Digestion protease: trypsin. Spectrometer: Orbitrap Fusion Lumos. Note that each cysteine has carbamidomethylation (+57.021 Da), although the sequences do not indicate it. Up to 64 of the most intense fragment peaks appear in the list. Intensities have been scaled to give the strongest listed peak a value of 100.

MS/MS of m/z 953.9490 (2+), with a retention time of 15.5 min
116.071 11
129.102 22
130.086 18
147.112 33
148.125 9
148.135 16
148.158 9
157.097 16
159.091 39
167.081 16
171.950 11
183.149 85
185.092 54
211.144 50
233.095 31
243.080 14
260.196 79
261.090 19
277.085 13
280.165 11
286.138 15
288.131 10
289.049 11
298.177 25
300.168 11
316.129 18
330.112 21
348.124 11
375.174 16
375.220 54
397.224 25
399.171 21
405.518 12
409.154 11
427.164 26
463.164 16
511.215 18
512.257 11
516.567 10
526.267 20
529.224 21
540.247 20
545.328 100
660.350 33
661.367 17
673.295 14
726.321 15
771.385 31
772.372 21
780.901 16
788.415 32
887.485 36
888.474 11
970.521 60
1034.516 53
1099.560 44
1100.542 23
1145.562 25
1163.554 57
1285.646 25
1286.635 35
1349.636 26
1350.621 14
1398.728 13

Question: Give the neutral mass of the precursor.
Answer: That works out to 1905.883 Da: (m/z − 1.00728) × 2.

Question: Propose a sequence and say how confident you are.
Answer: EMSPLWEM[Oxidation]VQDGIDLK
Conf.: 0.99

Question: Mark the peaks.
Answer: 129.102 (y1-H2O), 130.086 (y1-NH3), 147.112 (y1), 157.097 (int SP-CO), 159.091 (Imm-W), 167.081 (int SP-H2O), 183.149 (int PL-CO), 185.092 (int SP), 211.144 (int PL), 233.095 (a2), 243.080 (b2-H2O), 260.196 (y2), 261.090 (b2), 277.085 (int EM[Oxidation]), 280.165 (int SPL-H2O), 286.138 (int DGI), 288.131 (int WE-CO), 298.177 (int SPL), 300.168 (int LW), 316.129 (int WE), 330.112 (b3-H2O), 348.124 (b3), 375.220 (y3), 397.224 (int PLW), 427.164 (b4-H2O), 463.164 (int WEM[Oxidation]), 526.267 (int PLWE), 540.247 (b5-H2O), 545.328 (y5), 660.350 (y6), 673.295 (int PLWEM[Oxidation]), 726.321 (b6-H2O), 771.385 (y7-NH3), 772.372 (int PLWEM[Oxidation]V), 788.415 (y7), 887.485 (y8), 970.521 (y9-CH4SO), 1034.516 (y9), 1099.560 (y10-CH4SO), 1145.562 (y10-H2O), 1163.554 (y10), 1285.646 (y11-CH4SO), 1349.636 (y11), 1398.728 (y12-CH4SO)

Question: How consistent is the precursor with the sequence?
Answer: The mass error is -0.9 ppm, as the calculated m/z is 953.9499.